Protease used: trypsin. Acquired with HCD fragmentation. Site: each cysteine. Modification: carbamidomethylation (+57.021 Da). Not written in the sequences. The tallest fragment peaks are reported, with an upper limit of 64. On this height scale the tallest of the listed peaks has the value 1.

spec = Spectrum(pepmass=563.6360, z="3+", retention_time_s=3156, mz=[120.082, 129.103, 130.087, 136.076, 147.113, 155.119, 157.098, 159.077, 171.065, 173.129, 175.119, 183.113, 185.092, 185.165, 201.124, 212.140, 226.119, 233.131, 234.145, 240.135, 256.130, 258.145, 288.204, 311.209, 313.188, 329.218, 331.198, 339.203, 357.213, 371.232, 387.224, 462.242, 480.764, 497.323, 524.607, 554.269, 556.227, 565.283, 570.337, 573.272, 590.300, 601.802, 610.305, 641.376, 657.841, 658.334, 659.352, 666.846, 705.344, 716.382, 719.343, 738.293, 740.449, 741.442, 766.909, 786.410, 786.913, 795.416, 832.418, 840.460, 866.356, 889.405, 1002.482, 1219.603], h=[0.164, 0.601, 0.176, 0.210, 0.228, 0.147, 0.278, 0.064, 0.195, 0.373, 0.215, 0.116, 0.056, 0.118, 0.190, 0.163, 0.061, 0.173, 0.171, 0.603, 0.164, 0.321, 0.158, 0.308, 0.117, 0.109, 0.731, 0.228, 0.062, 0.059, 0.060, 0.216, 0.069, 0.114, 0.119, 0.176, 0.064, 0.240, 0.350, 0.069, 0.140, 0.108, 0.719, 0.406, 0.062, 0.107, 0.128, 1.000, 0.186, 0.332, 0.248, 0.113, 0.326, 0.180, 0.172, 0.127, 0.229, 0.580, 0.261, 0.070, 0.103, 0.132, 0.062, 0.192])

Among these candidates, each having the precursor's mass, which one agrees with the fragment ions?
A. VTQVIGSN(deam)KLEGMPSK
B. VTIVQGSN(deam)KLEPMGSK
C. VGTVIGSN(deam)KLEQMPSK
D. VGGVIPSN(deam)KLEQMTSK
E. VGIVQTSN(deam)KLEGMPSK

C: VGTVIGSN(deam)KLEQMPSK. Matched fragment ions of the b and y series: 6 for A, 4 for B, 17 for C, 6 for D and 7 for E.

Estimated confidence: almost certain
Peak identities: 129.103 a2 | 130.087 y1-NH3 | 147.113 y1 | 157.098 b2 | 159.077 internal GT | 173.129 internal TV-CO | 183.113 internal TV-H2O | 185.092 internal PS | 201.124 internal TV | 234.145 y2 | 240.135 b3-H2O | 258.145 b3 | 313.188 y3-H2O | 329.218 a4 | 331.198 y3 | 339.203 b4-H2O | 357.213 b4 | 371.232 internal KLE | 462.242 y4 | 480.764 y8 2+ | 573.272 y5-NH3 | 590.300 y5 | 610.305 y11 2+ | 657.841 y12-H2O 2+ | 658.334 y12-NH3 2+ | 666.846 y12 2+ | 716.382 y13 2+ | 719.343 y6 | 766.909 y14 2+ | 786.410 y15-H2O 2+ | 786.913 y15-H2O 2+ 13C | 795.416 y15 2+ | 832.418 y7 | 1219.603 y11